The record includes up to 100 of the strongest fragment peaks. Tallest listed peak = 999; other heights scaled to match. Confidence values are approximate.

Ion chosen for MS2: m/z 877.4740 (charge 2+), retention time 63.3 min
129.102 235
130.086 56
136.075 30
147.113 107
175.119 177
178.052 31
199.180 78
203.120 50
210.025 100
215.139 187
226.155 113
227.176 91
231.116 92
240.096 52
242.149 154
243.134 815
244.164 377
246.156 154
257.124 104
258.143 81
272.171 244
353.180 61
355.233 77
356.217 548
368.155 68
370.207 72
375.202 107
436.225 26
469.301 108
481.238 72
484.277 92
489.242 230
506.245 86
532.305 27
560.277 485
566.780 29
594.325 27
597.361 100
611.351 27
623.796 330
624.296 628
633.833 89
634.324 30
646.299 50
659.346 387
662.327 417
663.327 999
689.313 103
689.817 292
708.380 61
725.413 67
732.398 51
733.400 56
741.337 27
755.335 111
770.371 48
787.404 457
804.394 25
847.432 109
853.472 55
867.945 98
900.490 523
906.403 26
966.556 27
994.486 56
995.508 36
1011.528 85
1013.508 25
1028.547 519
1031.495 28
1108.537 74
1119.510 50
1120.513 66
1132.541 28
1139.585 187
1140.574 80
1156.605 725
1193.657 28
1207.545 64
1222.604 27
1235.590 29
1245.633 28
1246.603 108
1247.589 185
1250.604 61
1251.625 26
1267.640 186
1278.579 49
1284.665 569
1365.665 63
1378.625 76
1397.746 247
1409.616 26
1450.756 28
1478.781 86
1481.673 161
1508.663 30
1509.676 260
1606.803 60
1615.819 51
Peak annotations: 175.119 y1 | 199.180 IL-CO internal | 215.139 a2 | 227.176 IL internal | 242.149 LQ internal | 243.134 b2 | 246.156 y2 | 257.124 QQ internal | 355.233 ILQ internal | 356.217 b3 | 370.207 LQQ internal | 375.202 y3 | 469.301 b4 | 484.277 EILQ internal | 489.242 y4 | 560.277 y5 | 597.361 b5 | 633.833 y11-H2O++ | 634.324 y11-NH3++ | 659.346 y6 | 725.413 b6 | 770.371 y7-NH3 | 787.404 y7 | 853.472 b7 | 900.490 y8 | 966.556 b8 | 1011.528 y9-NH3 | 1028.547 y9 | 1139.585 y10-NH3 | 1156.605 y10 | 1267.640 y11-NH3 | 1284.665 y11 | 1397.746 y12
Call: LEILQQQLQVANEAR with an M+1 precursor
Certainty: 0.90
Modifications: none
Molecular formula: C75H129N23O25
Calculated mass: 1751.9530 Da
Matched intensity: 52%
Bonds covered: 13 of 14
Species: Homo sapiens

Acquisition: In terms of species, the sample is from Homo sapiens. The sample: material: lung tissue; clinical group: lung adenocarcinoma tumor; method: nanoLC-MS/MS, Q Exactive Plus, data-dependent, label-free. Cleaved with trypsin. The technique used to fragment the peptides was HCD.